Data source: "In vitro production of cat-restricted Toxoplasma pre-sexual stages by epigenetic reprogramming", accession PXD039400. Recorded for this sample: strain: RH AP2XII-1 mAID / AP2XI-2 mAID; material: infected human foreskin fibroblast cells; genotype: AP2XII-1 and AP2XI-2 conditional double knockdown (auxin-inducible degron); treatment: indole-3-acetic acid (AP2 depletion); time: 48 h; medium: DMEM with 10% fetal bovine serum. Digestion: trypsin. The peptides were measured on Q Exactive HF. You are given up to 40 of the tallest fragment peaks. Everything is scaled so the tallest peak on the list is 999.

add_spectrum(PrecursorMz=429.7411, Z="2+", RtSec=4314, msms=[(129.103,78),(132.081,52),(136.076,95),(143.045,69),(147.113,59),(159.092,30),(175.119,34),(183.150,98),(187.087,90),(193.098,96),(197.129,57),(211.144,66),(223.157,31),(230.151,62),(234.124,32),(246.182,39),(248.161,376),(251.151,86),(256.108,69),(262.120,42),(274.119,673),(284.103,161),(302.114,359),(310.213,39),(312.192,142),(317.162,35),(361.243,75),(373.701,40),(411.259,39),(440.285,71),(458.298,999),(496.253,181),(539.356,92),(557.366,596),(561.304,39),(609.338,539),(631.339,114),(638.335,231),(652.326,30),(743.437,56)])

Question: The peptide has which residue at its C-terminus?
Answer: K, that is, lysine.

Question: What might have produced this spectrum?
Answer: DWVPITK, confident

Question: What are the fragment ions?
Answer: 129.103 [y1-H2O]; 147.113 [y1]; 159.092 [immonium W]; 183.150 [internal PI-CO]; 197.129 [internal VP]; 211.144 [internal PI]; 230.151 [y2-H2O]; 248.161 [y2]; 274.119 [a2]; 284.103 [b2-H2O]; 302.114 [b2]; 310.213 [internal VPI]; 312.192 [internal PIT]; 361.243 [y3]; 411.259 [internal VPIT]; 440.285 [y4-H2O]; 458.298 [y4]; 539.356 [y5-H2O]; 557.366 [y5]

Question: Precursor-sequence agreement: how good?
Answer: The calculated value is m/z 429.7396, and the resulting error is +3.4 ppm.

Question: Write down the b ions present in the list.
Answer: b2.

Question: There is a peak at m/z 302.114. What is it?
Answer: m/z 302.114 is assigned as b2, that is, the first 2 residues (DW), charge 1+.

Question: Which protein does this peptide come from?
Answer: Small ribosomal subunit protein uS5 (BN1205_106930, B9PZF2, Toxoplasma gondii), residues 36 to 42.